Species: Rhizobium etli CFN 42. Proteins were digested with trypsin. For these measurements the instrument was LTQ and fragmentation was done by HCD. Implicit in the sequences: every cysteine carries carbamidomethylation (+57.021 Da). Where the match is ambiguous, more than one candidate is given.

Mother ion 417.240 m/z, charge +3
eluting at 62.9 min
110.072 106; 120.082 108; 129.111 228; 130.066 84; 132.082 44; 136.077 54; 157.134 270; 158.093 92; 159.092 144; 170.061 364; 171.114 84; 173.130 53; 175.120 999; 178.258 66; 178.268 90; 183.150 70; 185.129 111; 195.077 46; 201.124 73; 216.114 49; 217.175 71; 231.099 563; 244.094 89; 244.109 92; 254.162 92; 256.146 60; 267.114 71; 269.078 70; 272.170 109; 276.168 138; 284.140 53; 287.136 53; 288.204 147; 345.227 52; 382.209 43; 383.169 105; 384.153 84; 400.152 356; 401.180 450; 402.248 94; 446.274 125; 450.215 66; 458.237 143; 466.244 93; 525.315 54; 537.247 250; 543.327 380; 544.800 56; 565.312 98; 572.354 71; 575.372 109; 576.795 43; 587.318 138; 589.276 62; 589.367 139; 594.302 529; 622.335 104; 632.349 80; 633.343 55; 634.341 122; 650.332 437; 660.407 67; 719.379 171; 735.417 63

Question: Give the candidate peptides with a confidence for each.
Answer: RPPQDIPTIGR [confident]

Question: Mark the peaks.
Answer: 175.120: y1, 345.227: y3, 446.274: y4, 543.327: y5, 272.170: y5^2+, 254.162: b2, 594.302: b5, 158.093: y1-NH3, 525.315: y5-H2O

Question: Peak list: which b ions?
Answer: b2 and b5.

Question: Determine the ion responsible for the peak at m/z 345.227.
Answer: For m/z 345.227, the assignment is y3: the last 3 residues (IGR), charge 1+.

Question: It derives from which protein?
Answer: Glyoxalase protein (RHE_CH01178, Q2KB03), residues 98 to 108.

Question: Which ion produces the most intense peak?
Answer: mz=175.120; ion=y1; description=the last residue (R), charge 1+